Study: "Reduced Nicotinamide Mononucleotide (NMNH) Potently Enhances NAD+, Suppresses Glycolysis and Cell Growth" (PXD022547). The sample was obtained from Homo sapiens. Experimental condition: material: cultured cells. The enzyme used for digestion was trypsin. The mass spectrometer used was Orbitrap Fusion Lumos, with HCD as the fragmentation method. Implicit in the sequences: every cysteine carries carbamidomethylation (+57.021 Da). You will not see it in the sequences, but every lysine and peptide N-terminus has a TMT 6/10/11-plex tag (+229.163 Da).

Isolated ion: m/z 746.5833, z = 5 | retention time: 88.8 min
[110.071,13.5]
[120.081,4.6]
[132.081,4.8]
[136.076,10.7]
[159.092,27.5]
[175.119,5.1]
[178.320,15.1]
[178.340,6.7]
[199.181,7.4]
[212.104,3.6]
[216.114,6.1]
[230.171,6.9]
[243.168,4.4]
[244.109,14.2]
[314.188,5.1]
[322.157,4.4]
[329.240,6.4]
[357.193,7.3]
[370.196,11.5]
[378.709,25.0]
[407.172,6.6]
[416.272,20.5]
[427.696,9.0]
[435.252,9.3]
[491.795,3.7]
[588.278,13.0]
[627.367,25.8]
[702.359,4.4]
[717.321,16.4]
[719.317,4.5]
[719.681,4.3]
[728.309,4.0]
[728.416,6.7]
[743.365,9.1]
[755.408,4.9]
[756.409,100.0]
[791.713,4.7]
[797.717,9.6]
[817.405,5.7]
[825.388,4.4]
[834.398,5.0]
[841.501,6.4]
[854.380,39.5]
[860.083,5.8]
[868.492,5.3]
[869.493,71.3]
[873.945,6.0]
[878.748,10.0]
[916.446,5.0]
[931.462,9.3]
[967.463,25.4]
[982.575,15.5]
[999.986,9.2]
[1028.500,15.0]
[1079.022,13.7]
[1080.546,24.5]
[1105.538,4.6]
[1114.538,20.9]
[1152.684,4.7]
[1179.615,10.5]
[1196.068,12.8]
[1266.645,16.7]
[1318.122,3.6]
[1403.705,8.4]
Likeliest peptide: VSPNELILGWYATGHDITEHSVLIHEYYSR
Confidence: 99%
Other possibilities: none
Mods: only the fixed ones; Calculated mass: 3727.8838 Da; Error: -1.0 ppm; Share of listed intensity explained: 82%; Precursor neutral mass: 3727.880 Da; Stretches of unproven order: P3-N4, T18-E19, Y27-S29
Ions assigned:
[110.071,13.5] (imm(H))
[120.081,4.6] (unknown)
[132.081,4.8] (unknown)
[136.076,10.7] (imm(Y))
[159.092,27.5] (imm(W))
[175.119,5.1] (y1)
[178.320,15.1] (unknown)
[178.340,6.7] (unknown)
[199.181,7.4] (unknown)
[212.104,3.6] (internal-PN)
[216.114,6.1] (internal-GW-28)
[230.171,6.9] (tag ion)
[243.168,4.4] (unknown)
[244.109,14.2] (internal-GW)
[314.188,5.1] (unknown)
[322.157,4.4] (unknown)
[329.240,6.4] (b1)
[357.193,7.3] (internal-LGW)
[370.196,11.5] (unknown)
[378.709,25.0] (unknown)
[407.172,6.6] (internal-GWY)
[416.272,20.5] (b2)
[427.696,9.0] (y6(2+))
[435.252,9.3] (unknown)
[491.795,3.7] (unknown)
[588.278,13.0] (y4)
[627.367,25.8] (b4)
[702.359,4.4] (y11(2+))
[717.321,16.4] (y5)
[719.317,4.5] (unknown)
[719.681,4.3] (y18(3+))
[728.309,4.0] (unknown)
[728.416,6.7] (a5)
[743.365,9.1] (y19(3+))
[755.408,4.9] (unknown)
[756.409,100.0] (b5)
[791.713,4.7] (unknown)
[797.717,9.6] (y20(3+))
[817.405,5.7] (y13(2+))
[825.388,4.4] (unknown)
[834.398,5.0] (unknown)
[841.501,6.4] (a6)
[854.380,39.5] (y6)
[860.083,5.8] (unknown)
[868.492,5.3] (unknown)
[869.493,71.3] (b6)
[873.945,6.0] (y14(2+))
[878.748,10.0] (y22(3+))
[916.446,5.0] (y23(3+))
[931.462,9.3] (y15(2+))
[967.463,25.4] (y7)
[982.575,15.5] (b7)
[999.986,9.2] (y16(2+))
[1028.500,15.0] (y17(2+))
[1079.022,13.7] (y18(2+))
[1080.546,24.5] (y8)
[1105.538,4.6] (y19-18(2+))
[1114.538,20.9] (y19(2+))
[1152.684,4.7] (b9)
[1179.615,10.5] (y9)
[1196.068,12.8] (y20(2+))
[1266.645,16.7] (y10)
[1318.122,3.6] (unknown)
[1403.705,8.4] (y11)